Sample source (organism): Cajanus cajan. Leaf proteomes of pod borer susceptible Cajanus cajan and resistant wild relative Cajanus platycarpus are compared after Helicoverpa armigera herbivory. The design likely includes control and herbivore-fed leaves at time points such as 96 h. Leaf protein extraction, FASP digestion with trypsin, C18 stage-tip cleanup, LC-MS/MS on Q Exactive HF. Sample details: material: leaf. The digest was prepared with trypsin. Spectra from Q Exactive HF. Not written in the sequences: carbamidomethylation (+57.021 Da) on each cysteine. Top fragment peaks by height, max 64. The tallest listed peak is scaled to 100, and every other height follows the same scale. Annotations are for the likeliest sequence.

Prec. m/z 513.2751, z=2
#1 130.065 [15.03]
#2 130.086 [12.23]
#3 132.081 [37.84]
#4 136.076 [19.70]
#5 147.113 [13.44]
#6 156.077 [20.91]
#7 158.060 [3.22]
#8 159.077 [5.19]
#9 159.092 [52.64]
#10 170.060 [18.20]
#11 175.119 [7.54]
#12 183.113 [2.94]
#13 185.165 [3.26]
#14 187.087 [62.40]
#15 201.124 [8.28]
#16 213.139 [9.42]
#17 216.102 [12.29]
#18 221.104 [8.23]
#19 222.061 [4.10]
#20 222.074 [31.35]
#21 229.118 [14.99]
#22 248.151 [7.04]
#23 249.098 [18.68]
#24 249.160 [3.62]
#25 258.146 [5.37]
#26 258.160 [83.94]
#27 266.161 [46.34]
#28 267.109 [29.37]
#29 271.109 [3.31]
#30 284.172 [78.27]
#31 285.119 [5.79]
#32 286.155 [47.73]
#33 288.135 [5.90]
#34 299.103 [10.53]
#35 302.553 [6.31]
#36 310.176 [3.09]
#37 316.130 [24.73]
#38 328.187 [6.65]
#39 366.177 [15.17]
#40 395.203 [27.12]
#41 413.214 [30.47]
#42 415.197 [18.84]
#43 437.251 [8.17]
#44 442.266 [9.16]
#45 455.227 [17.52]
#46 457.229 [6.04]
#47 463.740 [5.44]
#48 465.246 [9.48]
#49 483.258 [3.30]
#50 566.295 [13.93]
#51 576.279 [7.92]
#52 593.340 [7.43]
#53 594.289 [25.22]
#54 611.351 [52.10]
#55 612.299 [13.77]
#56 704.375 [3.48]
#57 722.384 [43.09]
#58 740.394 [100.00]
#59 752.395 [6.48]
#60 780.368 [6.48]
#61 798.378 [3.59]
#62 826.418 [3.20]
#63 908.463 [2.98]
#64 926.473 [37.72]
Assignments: 147.113: y1; 284.172: y2; 413.214: y3; 611.351: y5; 740.394: y6; 926.473: y7; 463.740: y7^2+; 286.155: b2; 415.197: b3; 130.086: y1-17; 266.161: y2-18; 395.203: y3-18; 593.340: y5-18; 722.384: y6-18; 908.463: y7-18; 455.227: y7-17^2+; 258.160: a2; 201.124: int EV-28; 229.118: int EV; 249.098: int EH-18; 267.109: int EH; 288.135: int WE-28; 310.176: int EVV-18; 316.130: int WE; 328.187: int EVV; 366.177: int VEH; 457.229: int EVVE; 465.246: int VVEH; 159.092: imm(W)
Putative peptide: VWEVVEHK, 99%
Chemical formula: C48H72N12O13; Calculated mass: 1024.5342 Da; Precursor error: +1.4 ppm; Explained intensity: 67%; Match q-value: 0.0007; Protein: Aldose 1-epimerase (KK1_011727, A0A151TEL1); Protein's organism: Cajanus cajan; Precursor neutral mass: 1024.536 Da; Order not fixed by the main ion series: none